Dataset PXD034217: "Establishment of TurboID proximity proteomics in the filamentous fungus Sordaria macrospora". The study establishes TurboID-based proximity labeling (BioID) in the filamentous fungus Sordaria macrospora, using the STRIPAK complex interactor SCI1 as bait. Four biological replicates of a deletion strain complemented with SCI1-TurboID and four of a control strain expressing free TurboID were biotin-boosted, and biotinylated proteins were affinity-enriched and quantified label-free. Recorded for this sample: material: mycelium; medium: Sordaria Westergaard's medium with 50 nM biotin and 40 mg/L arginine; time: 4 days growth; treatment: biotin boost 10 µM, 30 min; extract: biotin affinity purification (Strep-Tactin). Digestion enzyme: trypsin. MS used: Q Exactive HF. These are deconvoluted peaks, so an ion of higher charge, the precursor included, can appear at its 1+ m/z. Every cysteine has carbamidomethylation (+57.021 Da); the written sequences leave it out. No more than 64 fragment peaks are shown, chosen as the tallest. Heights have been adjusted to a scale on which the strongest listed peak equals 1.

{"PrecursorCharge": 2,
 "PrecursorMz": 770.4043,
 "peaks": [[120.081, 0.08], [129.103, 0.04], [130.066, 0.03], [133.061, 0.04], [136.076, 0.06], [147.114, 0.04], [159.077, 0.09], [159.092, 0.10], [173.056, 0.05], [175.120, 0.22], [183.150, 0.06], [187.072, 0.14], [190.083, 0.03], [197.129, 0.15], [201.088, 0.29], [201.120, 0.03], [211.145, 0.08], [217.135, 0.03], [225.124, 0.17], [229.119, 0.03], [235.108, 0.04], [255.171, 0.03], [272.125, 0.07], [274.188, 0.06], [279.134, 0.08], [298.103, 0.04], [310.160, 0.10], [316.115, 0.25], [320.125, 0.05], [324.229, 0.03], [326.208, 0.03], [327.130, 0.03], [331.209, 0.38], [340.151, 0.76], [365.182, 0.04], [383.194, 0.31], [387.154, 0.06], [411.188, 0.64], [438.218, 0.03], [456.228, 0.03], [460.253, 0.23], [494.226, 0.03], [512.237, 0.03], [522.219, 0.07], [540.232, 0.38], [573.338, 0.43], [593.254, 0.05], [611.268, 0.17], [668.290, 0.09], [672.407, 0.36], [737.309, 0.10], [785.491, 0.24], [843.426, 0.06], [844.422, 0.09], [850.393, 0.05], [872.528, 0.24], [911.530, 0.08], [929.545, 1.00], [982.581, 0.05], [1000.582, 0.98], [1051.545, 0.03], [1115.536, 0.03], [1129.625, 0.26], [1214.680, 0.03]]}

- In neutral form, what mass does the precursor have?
  That works out to 1538.794 Da: (m/z − 1.00728) × 2.

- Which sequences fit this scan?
  [-17.0265]-QIDAEAGSLVLEGVR
ID confidence: very high

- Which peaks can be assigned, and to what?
  159.077: internal DA-CO
175.120: y1
187.072: internal DA
197.129: a2
201.088: internal AE
225.124: b2
229.119: internal ID
272.125: internal AEA
274.188: y2
298.103: internal DAE-H2O
316.115: internal DAE
331.209: y3
340.151: b3
383.194: a4
387.154: internal DAEA
411.188: b4
460.253: y4
512.237: a5
522.219: b5-H2O
540.232: b5
573.338: y5
593.254: b6-H2O
611.268: b6
668.290: b7
672.407: y6
737.309: b8-H2O
785.491: y7
850.393: b9-H2O
872.528: y8
911.530: y9-H2O
929.545: y9
1000.582: y10
1129.625: y11

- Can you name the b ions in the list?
  b2, b3, b4, b5, b6 and b7.

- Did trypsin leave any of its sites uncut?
  The peptide contains none.